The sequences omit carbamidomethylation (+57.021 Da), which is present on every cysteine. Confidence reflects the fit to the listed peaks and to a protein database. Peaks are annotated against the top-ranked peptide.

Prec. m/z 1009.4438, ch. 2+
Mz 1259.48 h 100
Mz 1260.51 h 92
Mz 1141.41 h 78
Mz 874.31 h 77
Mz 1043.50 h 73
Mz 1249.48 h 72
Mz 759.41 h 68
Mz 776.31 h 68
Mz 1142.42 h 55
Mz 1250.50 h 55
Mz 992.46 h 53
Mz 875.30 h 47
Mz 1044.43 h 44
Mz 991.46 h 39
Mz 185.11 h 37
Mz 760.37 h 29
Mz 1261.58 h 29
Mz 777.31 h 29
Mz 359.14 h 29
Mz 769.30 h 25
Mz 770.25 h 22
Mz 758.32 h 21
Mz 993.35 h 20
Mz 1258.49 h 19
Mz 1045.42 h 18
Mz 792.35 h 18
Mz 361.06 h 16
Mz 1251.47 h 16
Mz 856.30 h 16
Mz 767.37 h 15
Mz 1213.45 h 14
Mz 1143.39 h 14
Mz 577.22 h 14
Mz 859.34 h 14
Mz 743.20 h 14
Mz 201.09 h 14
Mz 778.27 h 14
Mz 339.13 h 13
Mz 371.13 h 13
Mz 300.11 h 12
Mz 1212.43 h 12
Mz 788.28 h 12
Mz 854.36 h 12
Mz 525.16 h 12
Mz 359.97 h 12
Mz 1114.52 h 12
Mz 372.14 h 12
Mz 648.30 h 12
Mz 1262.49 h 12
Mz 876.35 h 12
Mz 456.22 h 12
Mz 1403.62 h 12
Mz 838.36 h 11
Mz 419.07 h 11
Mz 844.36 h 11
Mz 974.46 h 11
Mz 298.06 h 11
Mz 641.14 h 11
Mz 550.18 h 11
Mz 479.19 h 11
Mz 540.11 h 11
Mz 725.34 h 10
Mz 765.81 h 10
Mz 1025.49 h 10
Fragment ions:
419.07,y3 +S(+79.97)PK(+8.01)
577.22,y5 +SA
648.30,y6 +A
777.31,y7 +E
874.31,y8 +P
1044.43,y10 +AV
1141.41,y11 +P
1212.43,y12 +A
201.09,b2 +AE
974.46,b11
479.19,y5-H3PO4
550.18,y6-H3PO4
776.31,y8-H3PO4
856.30,y8-H2O
1043.50,y11-H3PO4
1114.52,y12-H3PO4
371.13,b4-H2O
788.28,b9-H2O
859.34,b10-H2O
361.06,a4
875.30,y8 iso1
1142.42,y11 iso1
Proposed peptide: AETSEGSGSAPAVPEASAS(+79.97)PK(+8.01)
Assignment confidence: 65%
Next best: AETSEGSGSAPAVPEAS(+79.97)ASPK(+8.01), 35%
Measured neutral mass: 2016.873 Da

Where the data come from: Organism: Homo sapiens. Instrument used: Orbitrap Fusion. The fragment scans are low resolution (about ±0.5 m/z).